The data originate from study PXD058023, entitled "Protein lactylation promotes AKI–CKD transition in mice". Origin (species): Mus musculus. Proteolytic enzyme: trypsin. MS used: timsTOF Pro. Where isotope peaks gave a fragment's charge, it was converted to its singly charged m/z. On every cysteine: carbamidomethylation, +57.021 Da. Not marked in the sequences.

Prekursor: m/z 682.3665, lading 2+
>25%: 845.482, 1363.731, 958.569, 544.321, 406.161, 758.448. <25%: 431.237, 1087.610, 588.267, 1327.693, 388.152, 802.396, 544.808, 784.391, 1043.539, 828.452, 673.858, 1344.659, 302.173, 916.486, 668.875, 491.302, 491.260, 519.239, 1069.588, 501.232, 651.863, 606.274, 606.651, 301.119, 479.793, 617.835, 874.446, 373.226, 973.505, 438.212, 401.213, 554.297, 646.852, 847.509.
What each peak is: 431.237 is y3+ +QQR, 544.321 is y4+ +L, 758.448 is y5+ +K(hib), 845.482 is y6+ +S, 958.569 is y7+ +L, 479.793 is y7++, 1087.610 is y8+ +E, 617.835 is y9++ +F, 406.161 is b3+ +EFE, 519.239 is b4+ +L, 606.274 is b5+ +S, 828.452 is y6-NH3+, 1069.588 is y8-H2O+, 388.152 is b3-H2O+, 501.232 is b4-H2O+, 588.267 is b5-H2O+, 802.396 is b6-H2O+, 1043.539 is b8-H2O+, 673.858 is prec-NH3++, 302.173 is internal-SK(hib)
Candidates, best first:
  EFELSK(hib)LQQR	strong
Mods: hydroxyisobutyrylation on K6 | Formula: C60H98N16O20 | Precursor error: +3.0 ppm | Bonds covered: 7 of 9 | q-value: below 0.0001 | Protein match: Lon protease homolog, mitochondrial (Lonp1, Q8CGK3) | Organism: Mus musculus | Observed mass: 1362.718 Da | Residues the ladder does not order: Q8-R10